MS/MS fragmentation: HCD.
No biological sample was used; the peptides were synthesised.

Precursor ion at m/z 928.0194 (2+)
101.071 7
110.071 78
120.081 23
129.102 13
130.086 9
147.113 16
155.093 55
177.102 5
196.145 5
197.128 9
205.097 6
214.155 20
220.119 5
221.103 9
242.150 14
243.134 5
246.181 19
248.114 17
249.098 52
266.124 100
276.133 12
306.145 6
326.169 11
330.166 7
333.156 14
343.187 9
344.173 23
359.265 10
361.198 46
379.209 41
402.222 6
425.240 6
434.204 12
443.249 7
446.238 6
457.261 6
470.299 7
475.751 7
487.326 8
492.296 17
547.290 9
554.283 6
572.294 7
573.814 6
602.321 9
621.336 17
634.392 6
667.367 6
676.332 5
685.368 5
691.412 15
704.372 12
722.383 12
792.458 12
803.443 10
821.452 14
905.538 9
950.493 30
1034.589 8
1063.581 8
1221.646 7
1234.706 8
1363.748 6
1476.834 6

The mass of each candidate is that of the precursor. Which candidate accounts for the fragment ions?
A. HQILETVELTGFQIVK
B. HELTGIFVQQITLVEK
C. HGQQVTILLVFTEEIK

Pick A, HQILETVELTGFQIVK.

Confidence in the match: 99%
Interpreted peaks:
immonium Q	101.071
immonium H	110.071
immonium F	120.081
y1-18	129.102
y1-17	130.086
y1	147.113
internal-GF-28	177.102
internal-GF	205.097
internal-QI-28	214.155
internal-QI	242.150
internal-LE	243.134
y2	246.181
b2-18	248.114
b2-17	249.098
b2	266.124
internal-FQ	276.133
internal-TGF	306.145
internal-ETV	330.166
internal-GFQ	333.156
y3	359.265
b3-18	361.198
b3	379.209
internal-TGFQ	434.204
internal-LETV	443.249
internal-GFQI	446.238
y4-17	470.299
b8^2	475.751
y4	487.326
b4	492.296
b10-18^2	573.814
b11-18^2	602.321
b5	621.336
y5	634.392
y6	691.412
b6-18	704.372
b6	722.383
y7	792.458
b7-18	803.443
b7	821.452
y8	905.538
b8	950.493
y9	1034.589
b9	1063.581
b11	1221.646
y11	1234.706
y12	1363.748
y13	1476.834